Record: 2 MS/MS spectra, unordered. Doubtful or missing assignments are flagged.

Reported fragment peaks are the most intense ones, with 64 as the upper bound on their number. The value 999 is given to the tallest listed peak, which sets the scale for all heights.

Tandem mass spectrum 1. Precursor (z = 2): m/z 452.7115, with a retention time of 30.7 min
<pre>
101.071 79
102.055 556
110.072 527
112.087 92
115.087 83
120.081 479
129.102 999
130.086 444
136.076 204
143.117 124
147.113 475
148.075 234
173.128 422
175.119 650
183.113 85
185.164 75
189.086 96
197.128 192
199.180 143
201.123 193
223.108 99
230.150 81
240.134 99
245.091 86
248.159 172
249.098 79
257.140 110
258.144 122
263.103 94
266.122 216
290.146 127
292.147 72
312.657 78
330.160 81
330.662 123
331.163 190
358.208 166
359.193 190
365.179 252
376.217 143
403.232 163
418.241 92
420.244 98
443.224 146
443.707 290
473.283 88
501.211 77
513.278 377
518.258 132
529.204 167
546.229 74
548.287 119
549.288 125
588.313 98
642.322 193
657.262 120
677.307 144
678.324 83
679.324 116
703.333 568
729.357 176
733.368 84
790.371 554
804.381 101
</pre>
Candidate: (fo)-FSEHQTK 0.90
Chemical formula: C39H57N11O14 | Intensity explained: 51% | From protein: Collagen alpha-3(VI) chain (Col6a3, E9PWQ3) | Location: 889-895 | Stretches of unproven order: none
Fragment assignments:
101.07 Q immonium
102.06 E immonium
110.07 H immonium
120.08 F immonium
129.10 y1-H2O
130.09 y1-NH3
147.11 y1
148.08 a1
230.15 y2-H2O
245.09 b2-H2O
248.16 y2
257.14 y4++
263.10 b2
312.66 y5-H2O++
358.21 y3-H2O
359.19 y3-NH3
365.18 y6++
376.22 y3
443.71 precursor-H2O++
501.21 a4
513.28 y4
529.20 b4
642.32 y5
657.26 b5
729.36 y6

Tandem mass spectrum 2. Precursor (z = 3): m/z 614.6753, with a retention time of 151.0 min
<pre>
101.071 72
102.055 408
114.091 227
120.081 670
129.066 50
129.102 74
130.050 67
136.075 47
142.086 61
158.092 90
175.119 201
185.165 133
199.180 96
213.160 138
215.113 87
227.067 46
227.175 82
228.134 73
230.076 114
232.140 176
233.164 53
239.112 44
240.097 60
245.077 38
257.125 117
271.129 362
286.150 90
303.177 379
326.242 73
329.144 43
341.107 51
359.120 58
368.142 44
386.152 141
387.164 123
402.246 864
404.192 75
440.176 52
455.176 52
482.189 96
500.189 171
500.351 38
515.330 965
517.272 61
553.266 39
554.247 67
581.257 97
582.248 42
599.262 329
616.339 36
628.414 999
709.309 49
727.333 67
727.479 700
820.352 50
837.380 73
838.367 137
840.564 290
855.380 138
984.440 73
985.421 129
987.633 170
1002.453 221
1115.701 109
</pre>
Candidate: (fo)-IEDNVQQFLVLLVAGR 0.30 or other 0.70
Fragment assignments:
101.07 Q immonium
102.06 E immonium
114.09 a1
120.08 F immonium
129.07 internal-AG
142.09 b1
158.09 y1-NH3
175.12 y1
185.17 internal-LV-CO
199.18 internal-LL-CO
213.16 internal-LV
215.11 y2-NH3
227.07 internal-ED-H2O
227.18 internal-LL
228.13 internal-VQ
230.08 internal-DN
232.14 y2
245.08 internal-ED
257.13 internal-QQ
271.13 b2
286.15 y3-NH3
303.18 y3
326.24 internal-LVL
329.14 internal-DNV
341.11 internal-EDN-H2O
359.12 internal-EDN
368.14 b3-H2O
386.15 b3
402.25 y4
404.19 internal-QQF
482.19 b4-H2O
515.33 y5
581.26 b5-H2O
599.26 b5
628.41 y6
709.31 b6-H2O
727.48 y7
837.38 b7-H2O
840.56 y8
855.38 b7
984.44 b8-H2O
985.42 b8-NH3
987.63 y9
1002.45 b8
1115.70 y10

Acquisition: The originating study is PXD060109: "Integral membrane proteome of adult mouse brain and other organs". Species sampled: Mus musculus. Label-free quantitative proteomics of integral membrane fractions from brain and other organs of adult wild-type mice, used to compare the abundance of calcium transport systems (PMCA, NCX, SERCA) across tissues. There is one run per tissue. Membrane preparations extracted with 100 mM Na2CO3 pH 11, pellets solubilized in ComplexioLyte91, short SDS-PAGE, in-gel tryptic digestion; nanoLC C18 reversed-phase, LTQ Orbitrap XL (also Q Exactive HF-X), label-free quantification. The enzyme used for digestion was trypsin.